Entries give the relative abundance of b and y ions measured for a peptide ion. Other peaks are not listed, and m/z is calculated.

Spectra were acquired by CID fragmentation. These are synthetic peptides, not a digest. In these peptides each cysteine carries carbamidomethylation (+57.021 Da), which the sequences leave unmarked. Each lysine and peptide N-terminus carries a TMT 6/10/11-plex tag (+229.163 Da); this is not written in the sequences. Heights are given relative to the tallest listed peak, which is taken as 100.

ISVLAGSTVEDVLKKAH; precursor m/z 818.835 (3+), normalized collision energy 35
343.2543	11	b1
430.2863	11	b2
471.3185	9	y4²⁺
527.8605	6	y5²⁺
529.3547	17	b3
577.3947	54	y6²⁺
584.3718	13	y3
634.9082	11	y7²⁺
642.4388	24	b4
699.4294	9	y8²⁺
713.4759	22	b5
748.9637	9	y9²⁺
770.4974	17	b6
799.4875	28	y10²⁺
843.0035	4	y11²⁺
857.5294	7	b7
871.5143	22	y12²⁺
907.0328	28	y13²⁺
936.0663	15	b14²⁺
941.6296	15	y4
958.5771	6	b8
963.5748	28	y14²⁺
1013.1091	7	y15²⁺
1054.7137	13	y5
1056.6251	50	y16²⁺
1057.6455	13	b9
1114.6953	11	b15²⁺
1150.2139	100	b16²⁺
1153.7821	6	y6
1186.6881	6	b10
1268.8091	4	y7
1301.7150	24	b11
1397.8517	4	y8
1400.7834	4	b12
1513.8674	2	b13

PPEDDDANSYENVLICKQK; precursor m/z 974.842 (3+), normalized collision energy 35
376.2757	25	y1
431.2997	6	y3²⁺
504.3343	17	y2
511.3151	16	y4²⁺
553.3184	16	b3
567.8571	22	y5²⁺
624.3991	20	y6²⁺
668.3453	67	b4
673.9333	12	y7²⁺
730.9548	26	y8²⁺
783.3722	45	b5
795.4761	17	y9²⁺
861.5922	29	y3
877.0078	17	y10²⁺
898.3992	100	b6
920.5238	22	y11²⁺
977.5452	3	y12²⁺
1013.0638	91	y13²⁺
1021.6229	99	y4
1070.5773	54	y14²⁺
1083.4792	28	b8
1128.0907	75	y15²⁺
1134.7069	59	y5
1170.5112	26	b9
1185.6042	19	y16²⁺
1210.0962	22	b17²⁺
1247.7910	59	y6
1250.1255	19	y17²⁺
1274.1255	38	b18²⁺
1298.6519	39	y18²⁺
1333.5746	10	b10
1346.8594	61	y7
1460.9023	7	y8
1462.6172	17	b11
1576.6600	7	b12
1589.9449	6	y9
1675.7285	9	b13
1788.8125	4	b14
1901.8966	3	b15

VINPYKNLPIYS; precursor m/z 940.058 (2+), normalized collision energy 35
329.2386	7	b1
442.3227	7	b2
479.2500	5	y4
556.3656	13	b3
587.3734	9	b6²⁺
592.3341	1	y5
613.8528	1	y8²⁺
644.3949	48	b7²⁺
653.4184	3	b4
662.3792	1	y9²⁺
700.9370	100	b8²⁺
706.3770	1	y6
719.4006	1	y10²⁺
749.4633	14	b9²⁺
775.9426	4	y11²⁺
806.0054	78	b10²⁺
816.4817	5	b5
887.5370	69	b11²⁺
1063.6349	2	y7
1173.7396	5	b6
1226.6982	2	y8
1287.7825	5	b7
1323.7510	14	y9
1400.8666	15	b8
1437.7939	9	y10
1550.8781	3	y11

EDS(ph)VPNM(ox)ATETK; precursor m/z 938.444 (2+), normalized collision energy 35
359.2128	8	b1
376.2757	11	y1
474.2397	62	b2
477.3234	16	y2
568.7946	1	y8²⁺
606.3660	8	y3
641.2381	7	b3
707.4137	10	y4
740.3065	2	b4
778.4508	11	y5
837.3593	1	b5
925.4862	3	y6
951.4022	2	b6
1039.5292	2	y7
1098.4376	4	b7
1136.5819	100	y8
1169.4747	3	b8
1235.6503	27	y9
1399.5649	3	b10
1402.6487	17	y10
1500.6127	1	b11
1517.6757	2	y11

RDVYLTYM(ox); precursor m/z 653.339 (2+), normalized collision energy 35
329.1166	19	y2
382.2186	9	b4²⁺
386.2713	4	b1
430.1642	9	y3
438.7607	23	b5²⁺
489.2845	47	b6²⁺
501.2982	39	b2
543.2483	6	y4
570.8162	100	b7²⁺
600.3667	13	b3
706.3116	4	y5
763.4300	22	b4
805.3801	11	y6
876.5141	35	b5
977.5618	26	b6
1140.6251	16	b7